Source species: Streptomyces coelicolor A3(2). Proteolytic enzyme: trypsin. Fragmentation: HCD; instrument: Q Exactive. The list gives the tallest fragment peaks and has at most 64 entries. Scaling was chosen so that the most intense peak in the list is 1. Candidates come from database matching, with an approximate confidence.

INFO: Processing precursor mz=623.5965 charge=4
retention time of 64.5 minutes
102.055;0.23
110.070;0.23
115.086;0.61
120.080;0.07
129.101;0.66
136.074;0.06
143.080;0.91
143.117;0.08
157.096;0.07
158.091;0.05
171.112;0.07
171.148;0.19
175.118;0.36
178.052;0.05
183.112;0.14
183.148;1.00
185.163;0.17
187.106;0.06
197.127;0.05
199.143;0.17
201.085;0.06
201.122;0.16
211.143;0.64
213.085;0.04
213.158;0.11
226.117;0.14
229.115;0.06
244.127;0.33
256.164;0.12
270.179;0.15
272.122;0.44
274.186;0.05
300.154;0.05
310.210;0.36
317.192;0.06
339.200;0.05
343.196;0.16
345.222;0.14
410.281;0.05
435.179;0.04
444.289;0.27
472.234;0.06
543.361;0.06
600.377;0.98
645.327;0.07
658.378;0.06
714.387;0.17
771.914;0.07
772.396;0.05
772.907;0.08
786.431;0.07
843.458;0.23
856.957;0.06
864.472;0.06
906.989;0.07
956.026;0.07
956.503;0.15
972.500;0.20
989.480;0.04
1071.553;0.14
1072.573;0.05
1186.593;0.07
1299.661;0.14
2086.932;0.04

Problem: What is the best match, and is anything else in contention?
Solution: AAEVPIVVAVN(deam)KIDVEGADPTKVR (98%)

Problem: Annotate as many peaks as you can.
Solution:
- imm(E), 102.06
- a2, 115.09
- b2, 143.08
- y1-NH3, 158.09
- y1, 175.12
- a3, 244.13
- int VVA, 270.18
- b3, 272.12
- y2, 274.19
- int AEV, 300.15
- int VPI, 310.21
- int VN(deam)K, 343.20
- int N(deam)KID, 472.23
- y5, 600.38
- y13^2, 714.39
- y14^2, 771.91
- y7, 786.43
- y8, 843.46
- y16^2, 856.96
- y18^2, 956.03
- y9, 972.50
- y11, 1186.59
- y12, 1299.66

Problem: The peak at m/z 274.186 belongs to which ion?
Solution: At m/z 274.186: y2, corresponding to the last 2 residues (VR), charge 1+.